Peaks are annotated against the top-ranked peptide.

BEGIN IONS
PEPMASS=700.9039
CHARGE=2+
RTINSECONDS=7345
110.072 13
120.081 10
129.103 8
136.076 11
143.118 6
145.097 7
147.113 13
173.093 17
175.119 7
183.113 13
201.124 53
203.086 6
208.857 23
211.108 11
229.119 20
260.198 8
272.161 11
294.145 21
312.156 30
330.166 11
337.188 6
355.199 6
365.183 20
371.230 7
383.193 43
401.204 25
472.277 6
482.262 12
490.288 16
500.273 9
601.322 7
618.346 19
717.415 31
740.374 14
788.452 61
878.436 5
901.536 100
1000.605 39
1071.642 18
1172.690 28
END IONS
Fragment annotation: 147.113 -> y1; 260.198 -> y2; 490.288 -> y4; 618.346 -> y5; 717.415 -> y6; 788.452 -> y7; 901.536 -> y8; 1000.605 -> y9; 1071.642 -> y10; 1172.690 -> y11; 229.119 -> b2; 330.166 -> b3; 401.204 -> b4; 500.273 -> b5; 129.103 -> y1-H2O; 371.230 -> y3-H2O; 472.277 -> y4-H2O; 601.322 -> y5-NH3; 211.108 -> b2-H2O; 312.156 -> b3-H2O; 383.193 -> b4-H2O; 482.262 -> b5-H2O; 201.124 -> a2; 145.097 -> int(TA-CO); 173.093 -> int(TA); 272.161 -> int(VTA)
Peptide: EVTAVLAVQTELK (prob. 99%)
Modified residues: none; Calculated mass: 1399.7922 Da; Error: +0.7 ppm; Intensity explained: 79%; Bonds covered: 10 of 12; From protein: Prolactin-inducible protein (PIP, P12273); Location: 51-63; Organism: Homo sapiens; Measured neutral mass: 1399.793 Da; Residues the ladder does not order: E1-V2, T10-E11

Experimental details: The sample was taken from Homo sapiens. Sample conditions: material: stimulated saliva; extract: LysC and trypsin digest; method: nano-LC C18 reversed phase, Q Exactive HF, top12 DDA HCD. Peptide fragmentation: HCD.